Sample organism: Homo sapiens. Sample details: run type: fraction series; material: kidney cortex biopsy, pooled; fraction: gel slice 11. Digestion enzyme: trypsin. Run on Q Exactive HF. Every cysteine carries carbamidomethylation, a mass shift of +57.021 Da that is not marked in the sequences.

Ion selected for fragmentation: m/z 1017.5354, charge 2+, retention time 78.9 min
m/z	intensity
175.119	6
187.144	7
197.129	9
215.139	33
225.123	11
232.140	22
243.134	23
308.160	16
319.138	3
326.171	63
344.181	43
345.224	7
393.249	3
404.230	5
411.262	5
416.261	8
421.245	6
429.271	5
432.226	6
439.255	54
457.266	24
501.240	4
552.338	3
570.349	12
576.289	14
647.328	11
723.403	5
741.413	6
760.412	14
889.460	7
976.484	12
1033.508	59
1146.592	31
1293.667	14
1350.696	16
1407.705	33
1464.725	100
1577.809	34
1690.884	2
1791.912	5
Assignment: (ac)-SITIIGGGFLGSELACALGR
Conf.: 85%
Molecular formula: C89H148N24O28S
Precursor mass error: -2.6 ppm
Explained intensity: 89%
Backbone bonds with an ion: 17 of 19
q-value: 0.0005
Order not shown by the fragments: S1-I2
Fragment annotation:
- 175.119: y1
- 232.140: y2
- 345.224: y3
- 416.261: y4
- 576.289: y5
- 647.328: y6
- 760.412: y7
- 889.460: y8
- 976.484: y9
- 1033.508: y10
- 1146.592: y11
- 1293.667: y12
- 1407.705: y14
- 1464.725: y15
- 1577.809: y16
- 1690.884: y17
- 243.134: b2
- 344.181: b3
- 457.266: b4
- 570.349: b5
- 741.413: b8
- 225.123: b2-H2O
- 326.171: b3-H2O
- 439.255: b4-H2O
- 552.338: b5-H2O
- 723.403: b8-H2O
- 215.139: a2
- 429.271: a4
- 319.138: int GGGF